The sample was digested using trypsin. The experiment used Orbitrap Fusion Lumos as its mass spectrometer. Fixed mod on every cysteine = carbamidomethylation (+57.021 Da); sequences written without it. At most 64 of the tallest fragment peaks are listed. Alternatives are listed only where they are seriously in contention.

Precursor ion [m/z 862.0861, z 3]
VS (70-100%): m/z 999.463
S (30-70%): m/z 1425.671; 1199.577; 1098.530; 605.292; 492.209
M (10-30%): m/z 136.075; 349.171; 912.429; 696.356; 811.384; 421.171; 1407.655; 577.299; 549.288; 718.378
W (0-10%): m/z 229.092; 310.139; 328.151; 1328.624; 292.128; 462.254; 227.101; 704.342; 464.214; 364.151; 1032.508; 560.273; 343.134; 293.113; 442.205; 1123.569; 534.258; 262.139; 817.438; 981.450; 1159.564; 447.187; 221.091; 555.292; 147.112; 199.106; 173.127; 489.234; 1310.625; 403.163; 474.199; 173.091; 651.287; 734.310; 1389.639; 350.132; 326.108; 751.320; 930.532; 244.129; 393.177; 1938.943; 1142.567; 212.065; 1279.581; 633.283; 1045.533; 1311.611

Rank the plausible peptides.
AGYEAIIVNNNPETVSTDFSISDK (confidence 0.99)

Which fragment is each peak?
y1 147.112, y2 262.139, y3 349.171, y4 462.254, y5 549.288, y6 696.356, y7 811.384, y8 912.429, y9 999.463, y10 1098.530, y11 1199.577, y12 1328.624, y13 1425.671, b3 292.128, b4 421.171, b5 492.209, b6 605.292, b7 718.378, b8 817.438, b10 1045.533, b11 1159.564, y2-H2O 244.129, y9-H2O 981.450, y13-H2O 1407.655, b4-H2O 403.163, b5-H2O 474.199, a4 393.177, a5 464.214, a6 577.299, int PE-CO 199.106, int GY 221.091, int PE 227.101, int NN 229.092, int YE 293.113, int PET-H2O 310.139, int PET 328.151, int NNN 343.134, int GYE 350.132, int YEA 364.151, int VNNN 442.205, imm. Y 136.075